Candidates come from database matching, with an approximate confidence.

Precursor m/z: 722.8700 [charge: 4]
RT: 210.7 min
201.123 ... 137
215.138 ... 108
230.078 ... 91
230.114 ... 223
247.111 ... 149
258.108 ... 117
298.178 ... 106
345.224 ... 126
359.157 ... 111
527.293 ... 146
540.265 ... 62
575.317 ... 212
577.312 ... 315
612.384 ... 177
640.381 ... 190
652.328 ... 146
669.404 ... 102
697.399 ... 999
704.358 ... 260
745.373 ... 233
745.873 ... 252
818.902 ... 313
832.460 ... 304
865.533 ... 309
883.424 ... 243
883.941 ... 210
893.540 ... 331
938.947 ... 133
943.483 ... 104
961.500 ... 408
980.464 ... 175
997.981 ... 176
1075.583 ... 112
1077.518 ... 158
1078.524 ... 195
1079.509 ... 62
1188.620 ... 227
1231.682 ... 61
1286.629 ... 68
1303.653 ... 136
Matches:
1) LREQLGPVTQEFWDNLEKETEGLR isolated at M+1, probability 90%
PTMs: none
Molecular formula: C127H199N35O42
Theoretical neutral mass: 2886.4512 Da
Share of listed intensity explained: 72%
Bonds covered: 14 of 23
From protein: Apolipoprotein A-I (APOA1, P02647)
Residues: 84-107
Protein's organism: Homo sapiens
Observed mass: 2887.451 Da (M+1 peak)
Order taken from the database: L1-Q4, P7-V8, T9-Q10, N15-L16, T20-E21, G22-R24
Annotated peaks: y(3) at 345.224 | y(5) at 575.317 | y(6) at 704.358 | y(7) at 832.460 | y(8) at 961.500 | y(10) at 1188.620 | y(11) at 1303.653 | y(11)^2 at 652.328 | y(12)^2 at 745.373 | y(13)^2 at 818.902 | y(14)^2 at 883.424 | y(16)^2 at 997.981 | b(4) at 527.293 | b(5) at 640.381 | b(6) at 697.399 | y(8)-H2O at 943.483 | y(11)-NH3 at 1286.629 | y(15)-NH3^2 at 938.947 | a(5) at 612.384 | a(6) at 669.404 | int. VT at 201.123 | int. DN at 230.078 | int. TQ at 230.114 | int. EQ at 258.108 | int. PVT at 298.178 | int. TQE at 359.157 | y(12)^2 M+1 at 745.873

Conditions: In terms of species, the sample is from Homo sapiens. Sample conditions: material: colon mucosa biopsy (sigmoid); clinical group: ulcerative colitis (non-inflamed tissue); method: nanoLC C18, Q Exactive Plus, positive DDA, label-free. The peptides result from digestion with trypsin. Precursors were fragmented using HCD.